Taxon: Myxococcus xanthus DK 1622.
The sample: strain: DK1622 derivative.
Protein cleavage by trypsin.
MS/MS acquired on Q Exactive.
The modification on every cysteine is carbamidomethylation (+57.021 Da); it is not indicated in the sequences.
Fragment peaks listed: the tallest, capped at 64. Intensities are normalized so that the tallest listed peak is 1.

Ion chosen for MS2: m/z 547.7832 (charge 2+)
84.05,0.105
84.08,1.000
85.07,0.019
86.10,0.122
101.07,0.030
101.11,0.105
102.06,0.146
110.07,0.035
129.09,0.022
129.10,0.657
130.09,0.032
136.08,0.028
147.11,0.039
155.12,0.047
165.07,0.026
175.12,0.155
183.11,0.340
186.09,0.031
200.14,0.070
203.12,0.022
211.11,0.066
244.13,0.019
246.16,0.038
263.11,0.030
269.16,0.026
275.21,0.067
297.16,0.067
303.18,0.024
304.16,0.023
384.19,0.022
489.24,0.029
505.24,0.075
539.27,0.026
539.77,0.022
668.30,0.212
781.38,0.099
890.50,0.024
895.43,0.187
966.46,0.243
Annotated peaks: 175.12 (y1 +R); 304.16 (y2 +E); 505.24 (y4 +SN); 668.30 (y5 +Y); 781.38 (y6 +L); 895.43 (y7 +N); 966.46 (y8 +A); 200.14 (b2 +KA); 183.11 (b2-NH3); 297.16 (b3-NH3); 101.11 (a1); 539.27 (prec-NH3++); 186.09 (internal-AN); 84.05 (E-H2O immonium); 84.08 (K-NH3 immonium); 86.10 (L/I immonium); 102.06 (E immonium); 136.08 (Y immonium)
Rank 1: KANLYSNER (99%)
Precursor mass error: +0.2 ppm; Matched intensity: 70%; Backbone bonds with an ion: 7 of 8; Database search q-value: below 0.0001; Protein match: Methyltransferase, RsmB/NOP family (MXAN_2578, Q1D976); Organism: Myxococcus xanthus; Neutral mass: 1093.552 Da